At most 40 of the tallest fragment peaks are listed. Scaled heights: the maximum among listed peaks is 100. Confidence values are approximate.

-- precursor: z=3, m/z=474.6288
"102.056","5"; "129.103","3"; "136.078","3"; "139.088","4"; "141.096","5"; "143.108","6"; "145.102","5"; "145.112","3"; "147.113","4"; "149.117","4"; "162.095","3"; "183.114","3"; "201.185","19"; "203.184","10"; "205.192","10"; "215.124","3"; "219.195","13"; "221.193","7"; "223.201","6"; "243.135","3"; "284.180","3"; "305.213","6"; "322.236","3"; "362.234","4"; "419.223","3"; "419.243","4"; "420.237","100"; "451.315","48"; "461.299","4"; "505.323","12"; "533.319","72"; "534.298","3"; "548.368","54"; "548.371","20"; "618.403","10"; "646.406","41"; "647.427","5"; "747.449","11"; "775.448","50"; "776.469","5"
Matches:
1. [iTRAQ8plex]-DLLEVPK[iTRAQ8plex]	99%
PTMs: an iTRAQ 8-plex tag on the N-terminus and an iTRAQ 8-plex tag on K7 | Formula: C51[13C]14H112N14[15N]2O18 | Calculated mass: 1420.8751 Da | Error: -7.4 ppm | Explained intensity: 66% | Protein: WH2 domain-containing protein (LMOD1, A0ABI7W838)
Annotated peaks:
"102.056","5" n/a; "129.103","3" n/a; "136.078","3" n/a; "139.088","4" n/a; "141.096","5" n/a; "143.108","6" n/a; "145.102","5" n/a; "145.112","3" n/a; "147.113","4" n/a; "149.117","4" n/a; "162.095","3" n/a; "183.114","3" n/a; "201.185","19" n/a; "203.184","10" n/a; "205.192","10" n/a; "215.124","3" n/a; "219.195","13" n/a; "221.193","7" n/a; "223.201","6" n/a; "243.135","3" n/a; "284.180","3" n/a; "305.213","6" cleaved tag; "322.236","3" n/a; "362.234","4" n/a; "419.223","3" n/a; "419.243","4" n/a; "420.237","100" b1; "451.315","48" y1; "461.299","4" n/a; "505.323","12" a2; "533.319","72" b2; "534.298","3" n/a; "548.368","54" n/a; "548.371","20" y2; "618.403","10" a3; "646.406","41" b3; "647.427","5" y3; "747.449","11" a4; "775.448","50" b4; "776.469","5" y4

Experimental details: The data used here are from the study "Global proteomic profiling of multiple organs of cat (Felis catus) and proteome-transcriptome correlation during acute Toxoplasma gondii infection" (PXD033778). The sample was prepared from Felis catus. Sample conditions: time: 7 days post-infection. The peptides result from digestion with trypsin. The mass spectrometer used for acquisition was TripleTOF 5600.